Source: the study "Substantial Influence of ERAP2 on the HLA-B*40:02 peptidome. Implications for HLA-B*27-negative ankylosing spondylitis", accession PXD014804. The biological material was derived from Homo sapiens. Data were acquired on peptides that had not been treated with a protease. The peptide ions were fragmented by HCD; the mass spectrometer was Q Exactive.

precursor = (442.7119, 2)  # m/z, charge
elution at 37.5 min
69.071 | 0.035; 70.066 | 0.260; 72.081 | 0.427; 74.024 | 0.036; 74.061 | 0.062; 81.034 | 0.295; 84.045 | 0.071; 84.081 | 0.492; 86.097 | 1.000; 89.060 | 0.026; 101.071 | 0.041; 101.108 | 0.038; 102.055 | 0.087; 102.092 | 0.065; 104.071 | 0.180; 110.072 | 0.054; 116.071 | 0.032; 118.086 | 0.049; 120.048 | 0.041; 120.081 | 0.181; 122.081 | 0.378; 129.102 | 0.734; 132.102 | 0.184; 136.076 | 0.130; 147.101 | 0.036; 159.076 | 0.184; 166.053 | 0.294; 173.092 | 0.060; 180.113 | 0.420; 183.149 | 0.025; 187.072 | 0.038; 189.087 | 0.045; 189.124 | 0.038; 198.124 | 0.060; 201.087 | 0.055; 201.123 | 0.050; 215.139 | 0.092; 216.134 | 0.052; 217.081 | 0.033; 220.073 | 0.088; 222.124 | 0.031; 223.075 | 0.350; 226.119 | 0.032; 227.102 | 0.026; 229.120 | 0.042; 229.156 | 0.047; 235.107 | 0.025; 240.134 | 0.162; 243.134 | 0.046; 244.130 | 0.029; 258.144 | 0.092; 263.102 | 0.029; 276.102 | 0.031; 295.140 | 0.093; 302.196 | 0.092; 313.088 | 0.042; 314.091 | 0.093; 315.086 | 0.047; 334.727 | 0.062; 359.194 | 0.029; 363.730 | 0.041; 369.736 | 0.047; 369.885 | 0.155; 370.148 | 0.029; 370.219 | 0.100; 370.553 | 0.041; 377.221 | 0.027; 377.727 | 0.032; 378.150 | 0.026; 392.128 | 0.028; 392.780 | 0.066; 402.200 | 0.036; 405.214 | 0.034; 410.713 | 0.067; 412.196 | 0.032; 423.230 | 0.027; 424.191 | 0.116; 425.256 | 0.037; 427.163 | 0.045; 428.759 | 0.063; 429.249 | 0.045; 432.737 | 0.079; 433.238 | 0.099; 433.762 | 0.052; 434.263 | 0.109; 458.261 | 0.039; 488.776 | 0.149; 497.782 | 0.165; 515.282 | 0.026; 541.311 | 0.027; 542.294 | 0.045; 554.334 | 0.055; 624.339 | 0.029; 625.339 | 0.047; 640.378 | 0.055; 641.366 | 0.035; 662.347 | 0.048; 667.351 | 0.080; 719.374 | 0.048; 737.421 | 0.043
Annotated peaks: 166.053 [y1 +M[+15.9949]]; 223.075 [y2 +G]; 370.148 [y3 +F]; 427.163 [y4 +G]; 258.144 [b2 +KE]; 359.194 [b3 +T]; 458.261 [b4 +V]; 515.282 [b5 +G]; 662.347 [b6 +F]; 719.374 [b7 +G]; 159.076 [y2-CH4SO]; 240.134 [b2-H2O]; 101.108 [a1]; 410.713 [p-CH4SO^2+]; 72.081 [Imm-V]; 74.061 [Imm-T]; 84.045 [Imm-E-H2O]; 84.081 [Imm-K-NH3]; 102.055 [Imm-E]; 120.081 [Imm-F]
Best match: KETVGFGM[+15.9949]
Match confidence: 0.99
Theoretical neutral mass: 883.4110 Da
Backbone bonds with an ion: 6 of 7
Neutral mass: 883.409 Da
Order not fixed by the main ion series: K1-E2